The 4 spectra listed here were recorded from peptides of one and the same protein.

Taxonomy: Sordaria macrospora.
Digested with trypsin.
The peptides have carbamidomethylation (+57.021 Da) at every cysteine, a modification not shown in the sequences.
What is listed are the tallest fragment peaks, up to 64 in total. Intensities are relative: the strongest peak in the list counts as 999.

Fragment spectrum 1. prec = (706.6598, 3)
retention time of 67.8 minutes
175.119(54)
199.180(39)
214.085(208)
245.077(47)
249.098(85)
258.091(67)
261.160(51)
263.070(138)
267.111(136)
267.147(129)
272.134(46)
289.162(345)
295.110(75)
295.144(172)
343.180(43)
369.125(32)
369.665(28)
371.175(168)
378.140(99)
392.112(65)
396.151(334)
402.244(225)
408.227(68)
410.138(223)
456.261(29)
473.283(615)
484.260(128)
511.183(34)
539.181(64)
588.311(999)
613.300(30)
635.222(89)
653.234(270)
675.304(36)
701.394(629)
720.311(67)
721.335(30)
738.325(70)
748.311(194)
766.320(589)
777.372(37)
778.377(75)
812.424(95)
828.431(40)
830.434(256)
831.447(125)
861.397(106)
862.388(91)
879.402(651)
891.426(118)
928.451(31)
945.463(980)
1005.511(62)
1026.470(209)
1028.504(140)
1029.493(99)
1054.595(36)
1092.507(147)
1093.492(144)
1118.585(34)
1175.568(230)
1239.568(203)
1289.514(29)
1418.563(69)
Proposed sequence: EHEPCIIFM[+15.9949]DEIDAIGGR
Match confidence: firm
Peak annotations: 175.119 y1, 245.077 internal-DE, 249.098 b2-H2O, 258.091 internal-PC, 261.160 internal-IF, 263.070 internal-M[+15.9949]D, 267.111 b2, 272.134 y3-NH3, 289.162 y3, 295.110 internal-FM[+15.9949], 371.175 internal-PCI, 378.140 b3-H2O, 392.112 internal-M[+15.9949]DE, 396.151 b3, 402.244 y4, 410.138 internal-FM[+15.9949]D, 456.261 y5-NH3, 473.283 y5, 484.260 internal-PCII, 539.181 internal-FM[+15.9949]DE, 588.311 y6, 635.222 b5-H2O, 653.234 b5, 701.394 y7, 738.325 a6, 748.311 b6-H2O, 766.320 b6, 812.424 y8-H2O, 830.434 y8, 861.397 b7-H2O, 879.402 b7, 945.463 y9, 1026.470 b8, 1028.504 y10-CH4SO, 1092.507 y10, 1175.568 y11-CH4SO, 1239.568 y11

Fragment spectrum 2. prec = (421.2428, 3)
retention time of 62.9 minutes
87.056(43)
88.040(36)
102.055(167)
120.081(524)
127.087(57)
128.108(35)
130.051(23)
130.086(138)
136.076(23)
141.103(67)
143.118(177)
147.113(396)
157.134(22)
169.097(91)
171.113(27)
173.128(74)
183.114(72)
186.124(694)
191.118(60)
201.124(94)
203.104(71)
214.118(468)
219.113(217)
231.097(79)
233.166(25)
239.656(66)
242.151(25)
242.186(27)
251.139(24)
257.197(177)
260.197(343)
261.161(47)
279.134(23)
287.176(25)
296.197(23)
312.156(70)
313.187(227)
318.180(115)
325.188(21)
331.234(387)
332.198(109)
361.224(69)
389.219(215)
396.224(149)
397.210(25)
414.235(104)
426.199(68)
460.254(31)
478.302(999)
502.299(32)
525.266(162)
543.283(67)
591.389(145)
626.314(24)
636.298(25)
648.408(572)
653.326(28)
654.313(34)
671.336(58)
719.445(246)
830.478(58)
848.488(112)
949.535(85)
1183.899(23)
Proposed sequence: NVVTEAGLFAIK
Match confidence: firm
Peak annotations: 87.056 a1, 102.055 imm E, 120.081 imm F, 130.086 y1-NH3, 143.118 internal-GL-CO, 147.113 y1, 171.113 internal-GL, 173.128 internal-VT-CO, 183.114 internal-VT-H2O, 186.124 a2, 191.118 internal-FA-CO, 201.124 internal-VT, 203.104 internal-TE-CO, 214.118 b2, 219.113 internal-FA, 231.097 internal-TE, 233.166 internal-LF-CO, 239.656 y4++, 242.151 internal-AGL, 242.186 y2-H2O, 260.197 y2, 261.161 internal-LF, 296.197 y5++, 313.187 b3, 318.180 internal-GLF, 331.234 y3, 332.198 internal-LFA, 389.219 internal-AGLF, 396.224 b4-H2O, 397.210 b4-NH3, 414.235 b4, 478.302 y4, 525.266 b5-H2O, 543.283 b5, 591.389 y5, 648.408 y6, 653.326 b7-H2O, 654.313 b7-NH3, 671.336 b7, 719.445 y7, 830.478 y8-H2O, 848.488 y8, 949.535 y9

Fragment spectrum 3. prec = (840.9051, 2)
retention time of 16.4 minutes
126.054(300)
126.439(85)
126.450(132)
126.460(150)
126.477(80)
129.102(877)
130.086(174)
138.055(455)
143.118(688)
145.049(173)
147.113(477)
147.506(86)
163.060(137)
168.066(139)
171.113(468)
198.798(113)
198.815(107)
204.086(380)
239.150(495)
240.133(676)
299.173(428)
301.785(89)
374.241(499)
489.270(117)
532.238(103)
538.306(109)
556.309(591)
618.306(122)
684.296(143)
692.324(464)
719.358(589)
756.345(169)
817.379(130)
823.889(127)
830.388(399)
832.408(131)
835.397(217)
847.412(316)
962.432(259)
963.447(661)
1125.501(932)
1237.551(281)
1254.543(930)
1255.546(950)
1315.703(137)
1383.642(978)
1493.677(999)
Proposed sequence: GLQKEYDQTEDNIK
Match confidence: firm
Peak annotations: 129.102 y1-H2O, 130.086 y1-NH3, 143.118 a2, 147.113 y1, 171.113 b2, 299.173 b3, 374.241 y3, 489.270 y4, 538.306 b5-H2O, 556.309 b5, 618.306 y5, 719.358 y6, 817.379 b7-NH3, 830.388 y7-NH3, 832.408 p-NH3++, 847.412 y7, 962.432 y8, 1125.501 y9, 1254.543 y10, 1255.546 y10 M+1, 1493.677 y12-NH3

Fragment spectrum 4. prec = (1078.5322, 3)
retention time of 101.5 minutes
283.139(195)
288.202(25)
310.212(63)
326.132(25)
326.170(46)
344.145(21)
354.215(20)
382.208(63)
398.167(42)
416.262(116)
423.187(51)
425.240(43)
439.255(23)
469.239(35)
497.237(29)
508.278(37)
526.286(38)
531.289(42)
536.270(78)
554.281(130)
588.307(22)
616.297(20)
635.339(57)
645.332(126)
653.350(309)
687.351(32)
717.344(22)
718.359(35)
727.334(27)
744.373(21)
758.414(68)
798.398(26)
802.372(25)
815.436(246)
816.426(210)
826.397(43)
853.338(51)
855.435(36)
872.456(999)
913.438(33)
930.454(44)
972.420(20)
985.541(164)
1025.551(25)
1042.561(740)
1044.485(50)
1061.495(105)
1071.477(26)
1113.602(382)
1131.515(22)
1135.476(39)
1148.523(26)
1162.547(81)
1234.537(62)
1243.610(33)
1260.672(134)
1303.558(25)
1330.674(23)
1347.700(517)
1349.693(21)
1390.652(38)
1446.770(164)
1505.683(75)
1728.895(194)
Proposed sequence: EVDPLVYNMSLEDPGQVSFAGIGGLNDQIR
Match confidence: firm
Peak annotations: 283.139 internal-PGQ, 288.202 y2, 310.212 internal-PLV, 326.132 b3-H2O, 326.170 internal-DPL, 344.145 b3, 382.208 internal-PGQV, 398.167 internal-DPGQ, 416.262 y3, 423.187 b4-H2O, 425.240 internal-VDPL, 469.239 internal-PGQVS, 526.286 a5, 531.289 y4, 536.270 b5-H2O, 554.281 b5, 635.339 b6-H2O, 645.332 y5, 653.350 b6, 718.359 internal-PLVYNM, 758.414 y6, 798.398 b7-H2O, 815.436 y7, 855.435 y8-NH3, 872.456 y8, 913.438 b8-NH3, 930.454 b8, 985.541 y9, 1042.561 y10, 1061.495 b9, 1113.602 y11, 1148.523 b10, 1243.610 b11-H2O, 1260.672 y12, 1330.674 y13-NH3, 1347.700 y13, 1390.652 b12, 1446.770 y14, 1505.683 b13, 1728.895 y17

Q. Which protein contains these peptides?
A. AAA+ ATPase domain-containing protein (SMACR_00315, A0A8S9A1C7).

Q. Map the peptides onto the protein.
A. GLQKEYDQTEDNIK (36-49), EVDPLVYNMSLEDPGQVSFAGIGGLNDQIR (115-144), EHEPCIIFMDEIDAIGGR (225-242), NVVTEAGLFAIK (346-357).

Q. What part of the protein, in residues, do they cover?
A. Residues covered: 74; residues in the protein: 390; coverage: 19%.